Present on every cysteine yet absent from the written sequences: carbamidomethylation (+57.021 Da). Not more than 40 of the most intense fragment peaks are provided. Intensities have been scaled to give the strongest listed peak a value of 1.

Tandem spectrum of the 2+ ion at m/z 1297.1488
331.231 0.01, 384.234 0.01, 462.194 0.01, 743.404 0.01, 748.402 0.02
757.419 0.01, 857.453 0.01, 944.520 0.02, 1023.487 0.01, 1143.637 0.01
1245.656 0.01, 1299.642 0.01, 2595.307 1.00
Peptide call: IPGGAFTLVDESYNANPVSMQAALK
How sure: possible, 60%
Precursor neutral mass: 2592.283 Da
Ion assignments:
331.231  y3
748.402  y7
757.419  b8
944.520  y9

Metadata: Organism: Caulobacter vibrioides NA1000. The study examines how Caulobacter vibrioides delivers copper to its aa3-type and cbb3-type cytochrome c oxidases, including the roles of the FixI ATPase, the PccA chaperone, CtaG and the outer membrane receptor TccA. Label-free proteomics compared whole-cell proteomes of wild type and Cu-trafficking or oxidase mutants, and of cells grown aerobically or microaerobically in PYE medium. Conditions of this sample: strain: NA1000; material: whole cells. The sample was digested using trypsin. Instrument: timsTOF Pro.